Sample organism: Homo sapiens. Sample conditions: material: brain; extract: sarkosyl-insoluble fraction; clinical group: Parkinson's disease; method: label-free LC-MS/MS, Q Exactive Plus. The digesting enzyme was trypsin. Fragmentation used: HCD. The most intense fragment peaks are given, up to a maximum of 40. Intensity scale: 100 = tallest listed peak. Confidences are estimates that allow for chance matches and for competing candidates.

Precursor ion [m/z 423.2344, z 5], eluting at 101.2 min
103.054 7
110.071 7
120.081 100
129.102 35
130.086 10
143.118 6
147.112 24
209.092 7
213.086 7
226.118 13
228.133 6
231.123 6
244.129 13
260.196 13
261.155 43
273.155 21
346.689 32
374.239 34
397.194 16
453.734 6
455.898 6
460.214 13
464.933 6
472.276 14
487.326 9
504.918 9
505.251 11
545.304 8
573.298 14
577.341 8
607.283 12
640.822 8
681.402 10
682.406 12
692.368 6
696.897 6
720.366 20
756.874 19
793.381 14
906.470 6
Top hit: FSDRTIPTDKHVDLLINK, probability 90%
Mass error: -0.9 ppm
Share of listed intensity explained: 64%
Bonds covered: 7 of 17
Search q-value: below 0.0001
Protein match: Sterol carrier protein 2 (SCP2, P22307)
Residues: 133-150
Organism: Homo sapiens
Neutral mass: 2111.136 Da
Stretches of unproven order: F1-T5, P7-D13
Explained peaks:
ion	m/z
H immonium	110.071
F immonium	120.081
y1-18	129.102
y1-17	130.086
y1	147.112
IN internal	228.133
y2-17	244.129
y2	261.155
y3	374.239
SDRT internal	460.214
y12^3	464.933
y4	487.326
b13^3	504.918
b13^3 iso1	505.251
b5	607.283
b11-18^2	640.822
a6	692.368
y12^2	696.897
b6	720.366
b13^2	756.874